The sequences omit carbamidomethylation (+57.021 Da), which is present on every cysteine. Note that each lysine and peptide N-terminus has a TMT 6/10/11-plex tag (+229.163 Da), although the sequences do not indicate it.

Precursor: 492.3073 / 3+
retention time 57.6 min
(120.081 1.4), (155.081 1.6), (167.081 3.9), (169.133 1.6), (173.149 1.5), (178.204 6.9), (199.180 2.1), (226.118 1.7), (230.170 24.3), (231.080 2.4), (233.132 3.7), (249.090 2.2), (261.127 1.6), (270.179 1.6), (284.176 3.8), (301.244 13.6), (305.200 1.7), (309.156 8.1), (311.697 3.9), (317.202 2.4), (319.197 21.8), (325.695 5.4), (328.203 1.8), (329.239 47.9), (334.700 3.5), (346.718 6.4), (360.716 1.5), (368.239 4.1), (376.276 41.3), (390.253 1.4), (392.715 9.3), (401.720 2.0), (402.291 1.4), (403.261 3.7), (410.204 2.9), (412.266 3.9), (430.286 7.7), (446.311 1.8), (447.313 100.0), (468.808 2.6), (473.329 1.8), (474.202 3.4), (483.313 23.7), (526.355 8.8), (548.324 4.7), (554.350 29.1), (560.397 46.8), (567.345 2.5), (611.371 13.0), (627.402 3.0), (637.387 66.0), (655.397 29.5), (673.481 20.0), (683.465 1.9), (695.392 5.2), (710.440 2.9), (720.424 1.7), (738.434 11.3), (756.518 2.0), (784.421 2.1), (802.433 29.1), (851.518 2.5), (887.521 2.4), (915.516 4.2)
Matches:
- VPGATM[Oxidation]LLAK - 99%
Mods: oxidation on M6
Elemental formula: C61[13C]8H121N13[15N]2O17S
Precursor mass error: +0.4 ppm
Share of listed intensity explained: 78%
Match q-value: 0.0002
From protein: Methylmalonate-semialdehyde/malonate-semialdehyde dehydrogenase [acylating], mitochondrial (Aldh6a1, Q9EQ20)
Species: Mus musculus
Measured neutral mass: 1473.900 Da
Stretches of unproven order: P2-G3
Marked peaks: y2 at 447.313, b5-H2O at 637.387, b1 at 329.239, y3 at 560.397, y1 at 376.276, b5 at 655.397, b6 at 802.433, b4 at 554.350, tag ion at 230.170, b3 at 483.313, y4 at 673.481, a1 at 301.244, b6-CH4SO at 738.434, a4 at 526.355, y2-NH3 at 430.286, b7 at 915.516, internal M[Oxidation]L-CO at 233.132, internal PGATM[Oxidation] at 474.202, a5 at 627.402, b7-CH4SO at 851.518, internal TM[Oxidation]-H2O at 231.080, a7 at 887.521, internal TM[Oxidation] at 249.090, b6-H2O at 784.421, y5-CH4SO at 756.518, internal PGA at 226.118, internal PG at 155.081, internal M[Oxidation]L at 261.127

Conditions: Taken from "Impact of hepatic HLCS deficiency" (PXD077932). Sample from Mus musculus. Recorded for this sample: run type: fraction series; material: liver; genotype: Hlcs floxed; time: 24 h fasted; tmt mix: eGFP-injected control and iCre-injected Hlcs liver knockout; fraction: 12. Digestion enzyme: trypsin. Recorded with HCD fragmentation (instrument: Orbitrap Fusion Lumos).